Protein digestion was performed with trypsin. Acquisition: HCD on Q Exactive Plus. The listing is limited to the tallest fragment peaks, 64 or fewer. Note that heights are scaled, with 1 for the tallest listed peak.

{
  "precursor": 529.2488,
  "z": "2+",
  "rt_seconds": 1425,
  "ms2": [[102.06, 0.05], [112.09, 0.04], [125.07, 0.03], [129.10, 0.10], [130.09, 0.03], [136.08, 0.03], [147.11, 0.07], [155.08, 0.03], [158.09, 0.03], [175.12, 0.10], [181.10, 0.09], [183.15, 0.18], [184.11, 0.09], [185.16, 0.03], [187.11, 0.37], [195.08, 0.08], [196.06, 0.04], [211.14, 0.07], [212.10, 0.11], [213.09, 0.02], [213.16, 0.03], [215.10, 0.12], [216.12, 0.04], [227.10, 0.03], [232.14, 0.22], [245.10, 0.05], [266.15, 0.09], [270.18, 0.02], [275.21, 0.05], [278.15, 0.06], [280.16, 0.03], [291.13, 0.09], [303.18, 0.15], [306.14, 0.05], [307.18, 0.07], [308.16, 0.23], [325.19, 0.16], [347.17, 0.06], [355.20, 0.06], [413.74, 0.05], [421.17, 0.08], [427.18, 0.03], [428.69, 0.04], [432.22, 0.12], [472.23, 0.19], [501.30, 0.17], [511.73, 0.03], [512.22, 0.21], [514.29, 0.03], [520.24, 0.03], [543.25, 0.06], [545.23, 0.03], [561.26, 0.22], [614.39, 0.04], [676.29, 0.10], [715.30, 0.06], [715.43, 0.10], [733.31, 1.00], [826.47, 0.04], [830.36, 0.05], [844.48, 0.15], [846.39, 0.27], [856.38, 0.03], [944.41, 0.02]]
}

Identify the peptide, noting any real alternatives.
NPIGDEEGAR
Match probability: 99%

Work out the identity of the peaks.
733.31 y7; 846.39 y8; 308.16 b3-NH3; 561.26 y5; 472.23 y9++; 183.15 internal-PI-CO; 325.19 b3; 303.18 y3; 432.22 y4; 212.10 b2; 676.29 y6; 175.12 y1; 184.11 a2; 195.08 b2-NH3; 211.14 internal-PI; 307.18 b3-H2O; 543.25 y5-H2O; 715.30 y7-H2O; 102.06 E immonium; 112.09 R-NH3 immonium; 158.09 y1-NH3; 520.24 precursor-H2O++
Apparently also in the isolation window: DVETLPEKK (2+), giving 147.11 y1; 215.10 b2; 275.21 y2; 501.30 y4; 614.39 y5; 715.43 y6; 844.48 y7